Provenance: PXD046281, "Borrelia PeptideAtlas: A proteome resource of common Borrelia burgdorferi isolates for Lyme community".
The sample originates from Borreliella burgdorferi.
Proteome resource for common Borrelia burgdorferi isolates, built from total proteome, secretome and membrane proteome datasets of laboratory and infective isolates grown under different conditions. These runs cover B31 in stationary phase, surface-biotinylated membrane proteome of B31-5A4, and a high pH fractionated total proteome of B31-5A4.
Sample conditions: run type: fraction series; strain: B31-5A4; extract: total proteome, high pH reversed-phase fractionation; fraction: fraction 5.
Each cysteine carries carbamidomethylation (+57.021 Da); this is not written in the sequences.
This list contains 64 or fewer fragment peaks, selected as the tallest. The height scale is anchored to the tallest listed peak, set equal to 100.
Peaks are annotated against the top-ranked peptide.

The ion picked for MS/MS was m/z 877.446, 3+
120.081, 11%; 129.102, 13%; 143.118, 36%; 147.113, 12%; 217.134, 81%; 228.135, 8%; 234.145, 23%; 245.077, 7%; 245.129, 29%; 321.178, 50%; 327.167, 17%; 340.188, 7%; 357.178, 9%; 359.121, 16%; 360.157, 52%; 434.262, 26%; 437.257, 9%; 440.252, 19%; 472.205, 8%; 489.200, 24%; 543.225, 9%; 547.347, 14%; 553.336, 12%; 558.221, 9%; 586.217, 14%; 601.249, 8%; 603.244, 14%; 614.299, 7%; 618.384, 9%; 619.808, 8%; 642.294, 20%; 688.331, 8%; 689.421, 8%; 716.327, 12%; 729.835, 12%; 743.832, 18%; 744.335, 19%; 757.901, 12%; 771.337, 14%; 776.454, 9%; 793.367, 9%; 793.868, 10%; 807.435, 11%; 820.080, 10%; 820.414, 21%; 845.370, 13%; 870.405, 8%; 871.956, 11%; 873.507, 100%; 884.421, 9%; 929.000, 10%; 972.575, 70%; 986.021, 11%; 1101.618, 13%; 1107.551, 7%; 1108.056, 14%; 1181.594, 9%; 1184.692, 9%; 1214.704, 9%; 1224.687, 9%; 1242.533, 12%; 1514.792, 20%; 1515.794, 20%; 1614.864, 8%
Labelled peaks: nothing assigned
Hits: no peptide assigned